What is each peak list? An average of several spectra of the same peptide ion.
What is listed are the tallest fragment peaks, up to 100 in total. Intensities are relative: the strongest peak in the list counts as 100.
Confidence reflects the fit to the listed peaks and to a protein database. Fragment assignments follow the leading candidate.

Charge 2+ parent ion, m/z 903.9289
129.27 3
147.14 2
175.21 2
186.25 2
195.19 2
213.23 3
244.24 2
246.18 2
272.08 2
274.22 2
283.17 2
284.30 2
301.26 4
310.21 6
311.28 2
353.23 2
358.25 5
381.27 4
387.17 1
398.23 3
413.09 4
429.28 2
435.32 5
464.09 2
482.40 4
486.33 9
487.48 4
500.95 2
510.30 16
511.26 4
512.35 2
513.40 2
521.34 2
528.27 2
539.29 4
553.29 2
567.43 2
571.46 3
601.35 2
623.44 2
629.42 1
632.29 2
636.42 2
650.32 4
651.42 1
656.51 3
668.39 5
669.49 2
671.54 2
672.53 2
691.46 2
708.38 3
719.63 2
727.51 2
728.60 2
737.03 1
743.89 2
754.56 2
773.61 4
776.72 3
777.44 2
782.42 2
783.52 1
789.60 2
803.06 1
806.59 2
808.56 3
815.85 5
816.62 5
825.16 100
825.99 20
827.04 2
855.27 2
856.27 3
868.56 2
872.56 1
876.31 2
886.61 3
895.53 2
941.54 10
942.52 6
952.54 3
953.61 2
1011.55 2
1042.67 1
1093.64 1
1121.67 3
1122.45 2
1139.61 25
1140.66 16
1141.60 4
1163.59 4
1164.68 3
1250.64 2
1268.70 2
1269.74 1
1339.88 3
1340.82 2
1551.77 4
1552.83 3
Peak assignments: 147.14 y1+ | 283.17 y3-H2O+ | 301.26 y3+ | 358.25 y4+ | 486.33 y6+ | 487.48 y6+ 13C | 539.29 b6+ | 601.35 y7+ | 650.32 b7-H2O+ | 651.42 b7-H2O+ 13C | 668.39 b7+ | 669.49 b7+ 13C | 672.53 y8+ | 825.16 y18++ | 941.54 y11+ | 942.52 y11+ 13C | 1121.67 y13-H2O+ | 1139.61 y13+ | 1140.66 y13+ 13C | 1551.77 y17+ | 1552.83 y17+ 13C
Proposed peptide: ASPPDAEPTPATADGAGPGK
How sure: 0.99
Mods: none
Calculated mass: 1805.8432 Da
Bond coverage: 11 of 19

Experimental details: Taxon: Zea mays. MS2 fragmentation method: HCD. Expect fragment mass errors of up to 0.5 m/z.